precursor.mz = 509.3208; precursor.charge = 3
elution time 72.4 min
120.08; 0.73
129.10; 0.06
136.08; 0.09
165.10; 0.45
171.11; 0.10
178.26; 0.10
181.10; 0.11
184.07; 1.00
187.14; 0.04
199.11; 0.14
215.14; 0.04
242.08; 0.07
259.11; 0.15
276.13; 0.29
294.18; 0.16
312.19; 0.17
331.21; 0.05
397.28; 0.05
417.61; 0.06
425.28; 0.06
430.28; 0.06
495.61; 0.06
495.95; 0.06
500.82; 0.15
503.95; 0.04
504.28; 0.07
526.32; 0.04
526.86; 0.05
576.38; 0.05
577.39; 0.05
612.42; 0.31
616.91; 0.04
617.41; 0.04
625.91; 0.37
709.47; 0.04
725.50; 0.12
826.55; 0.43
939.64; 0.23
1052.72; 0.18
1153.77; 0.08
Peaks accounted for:
mz,ion
612.42,y_5
725.50,y_6
826.55,y_7
939.64,y_8
1052.72,y_9
526.86,y_9²⁺
1153.77,y_10
577.39,y_10²⁺
625.91,y_11²⁺
417.61,y_11³⁺
276.13,b_2
616.91,y_11-H2O²⁺
259.11,b_2-NH3
171.11,int(PT-CO)
181.10,int(PT-H2O)
187.14,int(TL-CO)
199.11,int(PT)
215.14,int(TL)
294.18,int(PTL-H2O)
312.19,int(PTL)
425.28,int(PTLL)
526.32,int(PTLLT)
120.08,immonium F
617.41,y_11-H2O²⁺+i
Peptide call: FQPTLLTLPRIKV
Certainty: 99%
Modifications: none
Error: +0.9 ppm
Matched intensity: 63%
Backbone bonds with an ion: 7 of 12
Protein: Plasma protease C1 inhibitor (SERPING1, P05155)
Taxon: Homo sapiens
Observed mass: 1524.941 Da

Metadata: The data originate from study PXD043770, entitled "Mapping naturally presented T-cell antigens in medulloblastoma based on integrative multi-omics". Taxonomy: Homo sapiens. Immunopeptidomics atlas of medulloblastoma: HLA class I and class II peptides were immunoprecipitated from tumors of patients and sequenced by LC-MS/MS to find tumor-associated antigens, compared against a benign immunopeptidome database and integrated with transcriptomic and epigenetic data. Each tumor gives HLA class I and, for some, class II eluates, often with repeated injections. Sample conditions: material: brain tumor tissue; clinical group: medulloblastoma; extract: HLA class II immunoprecipitation (Tü39 and L243). Enzyme field: none; sample not digested. Instrument = Orbitrap Fusion Lumos; fragmentation = HCD.